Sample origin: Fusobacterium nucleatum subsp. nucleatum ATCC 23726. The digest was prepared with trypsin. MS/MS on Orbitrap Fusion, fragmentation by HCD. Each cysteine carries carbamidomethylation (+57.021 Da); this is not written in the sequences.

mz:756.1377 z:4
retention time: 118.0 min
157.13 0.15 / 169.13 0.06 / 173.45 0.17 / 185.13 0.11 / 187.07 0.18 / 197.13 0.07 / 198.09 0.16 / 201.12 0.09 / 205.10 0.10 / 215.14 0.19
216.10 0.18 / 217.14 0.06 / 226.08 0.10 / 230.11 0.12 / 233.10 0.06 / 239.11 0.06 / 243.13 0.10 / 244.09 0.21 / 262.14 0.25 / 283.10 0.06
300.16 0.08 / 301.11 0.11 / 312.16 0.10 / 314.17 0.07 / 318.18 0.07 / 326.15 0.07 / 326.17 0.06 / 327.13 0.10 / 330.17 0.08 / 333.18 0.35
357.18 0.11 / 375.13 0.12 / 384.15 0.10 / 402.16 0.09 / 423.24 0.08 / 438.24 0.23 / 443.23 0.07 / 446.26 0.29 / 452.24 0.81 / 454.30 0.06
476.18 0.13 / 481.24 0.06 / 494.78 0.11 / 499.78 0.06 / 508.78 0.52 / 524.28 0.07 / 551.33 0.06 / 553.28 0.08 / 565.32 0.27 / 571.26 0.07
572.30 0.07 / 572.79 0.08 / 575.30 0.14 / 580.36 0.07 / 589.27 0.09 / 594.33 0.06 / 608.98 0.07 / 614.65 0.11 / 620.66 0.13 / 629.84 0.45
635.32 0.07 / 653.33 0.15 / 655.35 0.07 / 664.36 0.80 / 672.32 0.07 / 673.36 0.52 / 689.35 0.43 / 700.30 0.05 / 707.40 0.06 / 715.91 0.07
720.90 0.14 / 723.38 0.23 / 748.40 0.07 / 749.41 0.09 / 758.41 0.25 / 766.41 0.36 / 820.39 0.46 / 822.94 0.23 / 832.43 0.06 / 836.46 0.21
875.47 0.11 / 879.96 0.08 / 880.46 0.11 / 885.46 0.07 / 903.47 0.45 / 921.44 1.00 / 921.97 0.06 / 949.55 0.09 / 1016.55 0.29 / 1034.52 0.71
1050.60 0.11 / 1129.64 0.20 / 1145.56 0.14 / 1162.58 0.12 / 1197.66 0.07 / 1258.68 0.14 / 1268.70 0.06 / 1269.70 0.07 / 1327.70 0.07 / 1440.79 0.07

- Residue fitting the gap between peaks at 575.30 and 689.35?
  Between the peaks lies a gap of 114.05, matching asparagine (N), for which the residue mass is 114.04.

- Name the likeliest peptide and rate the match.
  ALTHTELHIIESIGENTQLTMNELADK - very strong, 99%

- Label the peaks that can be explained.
  - 157.13: a2
- 185.13: b2
- 187.07: int(GE)
- 197.13: int(LT-H2O)
- 198.09: int(NT-H2O)
- 201.12: int(SI)
- 205.10: int(TM-CO)
- 215.14: int(LT)
- 216.10: int(NT)
- 226.08: int(EN-H2O)
- 230.11: int(TQ)
- 233.10: int(TM)
- 239.11: int(TH)
- 243.13: int(EL)
- 244.09: int(EN)
- 262.14: y2
- 283.10: int(GEN-H2O)
- 300.16: int(IGE)
- 301.11: int(GEN)
- 312.16: int(IES-H2O)
- 314.17: int(ELA)
- 330.17: int(IES)
- 333.18: y3
- 357.18: int(NEL)
- 375.13: int(MNE)
- 402.16: int(GENT)
- 423.24: b4
- 443.23: b8-H2O(2+)
- 446.26: y4
- 452.24: b8(2+)
- 476.18: int(TMNE)
- 481.24: int(HTEL)
- 499.78: b9-H2O(2+)
- 508.78: b9(2+)
- 524.28: b5
- 565.32: b10(2+)
- 572.79: y10-H2O(2+)
- 575.30: y5
- 620.66: b17(3+)
- 629.84: b11(2+)
- 635.32: b6-H2O
- 653.33: b6
- 664.36: b12-H2O(2+)
- 672.32: y6-NH3
- 673.36: b12(2+)
- 689.35: y6
- 720.90: b13-H2O(2+)
- 748.40: b7-H2O
- 749.41: b14-H2O(2+)
- 758.41: b14(2+)
- 766.41: b7
- 820.39: y7
- 822.94: b15(2+)
- 875.47: a8
- 879.96: b16(2+)
- 880.46: b16(2+)+i
- 885.46: b8-H2O
- 903.47: b8
- 921.44: y8
- 921.97: b17-NH3(2+)
- 1016.55: b9
- 1034.52: y9
- 1129.64: b10
- 1145.56: y10-NH3
- 1162.58: y10
- 1258.68: b11
- 1327.70: b12-H2O
- 1440.79: b13-H2O

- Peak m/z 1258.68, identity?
  Ion b11 is the peak at m/z 1258.68: the first 11 residues (ALTHTELHIIE), charge 1+.